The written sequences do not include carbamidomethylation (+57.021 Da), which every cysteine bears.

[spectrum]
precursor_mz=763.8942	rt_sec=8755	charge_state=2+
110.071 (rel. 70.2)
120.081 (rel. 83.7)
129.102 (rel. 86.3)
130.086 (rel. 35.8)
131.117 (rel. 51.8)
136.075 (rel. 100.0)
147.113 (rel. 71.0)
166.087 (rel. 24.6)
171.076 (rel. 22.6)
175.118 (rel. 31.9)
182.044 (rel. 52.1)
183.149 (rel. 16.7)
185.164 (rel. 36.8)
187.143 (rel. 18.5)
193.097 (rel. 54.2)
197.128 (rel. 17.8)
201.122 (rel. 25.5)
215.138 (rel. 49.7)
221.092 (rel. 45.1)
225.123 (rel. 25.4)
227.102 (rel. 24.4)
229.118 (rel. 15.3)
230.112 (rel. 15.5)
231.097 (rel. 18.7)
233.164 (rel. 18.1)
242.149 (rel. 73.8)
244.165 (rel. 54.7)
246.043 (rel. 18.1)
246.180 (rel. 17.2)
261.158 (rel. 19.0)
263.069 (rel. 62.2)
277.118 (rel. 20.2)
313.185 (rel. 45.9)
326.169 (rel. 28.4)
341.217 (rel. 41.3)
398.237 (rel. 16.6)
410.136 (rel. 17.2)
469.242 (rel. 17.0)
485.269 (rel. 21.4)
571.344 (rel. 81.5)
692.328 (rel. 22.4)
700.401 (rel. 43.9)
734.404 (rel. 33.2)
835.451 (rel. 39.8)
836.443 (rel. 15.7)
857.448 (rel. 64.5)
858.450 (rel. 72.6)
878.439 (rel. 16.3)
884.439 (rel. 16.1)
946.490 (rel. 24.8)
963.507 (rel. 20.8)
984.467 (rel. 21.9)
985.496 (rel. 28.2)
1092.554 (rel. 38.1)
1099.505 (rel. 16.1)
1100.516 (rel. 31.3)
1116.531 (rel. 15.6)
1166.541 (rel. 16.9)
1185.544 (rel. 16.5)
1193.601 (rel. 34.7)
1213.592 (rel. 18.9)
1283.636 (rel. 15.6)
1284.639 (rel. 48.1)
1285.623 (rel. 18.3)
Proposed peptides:
1) GYLTEQTYPEVVK (99%)
Mods: none; Molecular formula: C70H107N15O23; Theoretical neutral mass: 1525.7664 Da; Error: +4.9 ppm; Source protein: Serine/threonine protein phosphatase 2A regulatory subunit (ppp2r5ea, Q8AXX6); Protein positions: 105-117; Protein's organism: Danio rerio
Explained peaks: 129.102 y1-H2O, 130.086 y1-NH3, 136.075 immonium Y, 147.113 y1, 193.097 a2, 221.092 b2, 246.180 y2, 326.169 int. PEV, 571.344 y5, 692.328 b6, 734.404 y6, 835.451 y7, 946.490 y8-NH3, 963.507 y8, 1092.554 y9, 1193.601 y10

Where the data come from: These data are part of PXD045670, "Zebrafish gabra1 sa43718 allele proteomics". In terms of species, the sample is from Danio rerio. Protein digestion was performed with trypsin. The peptides were measured on Q Exactive.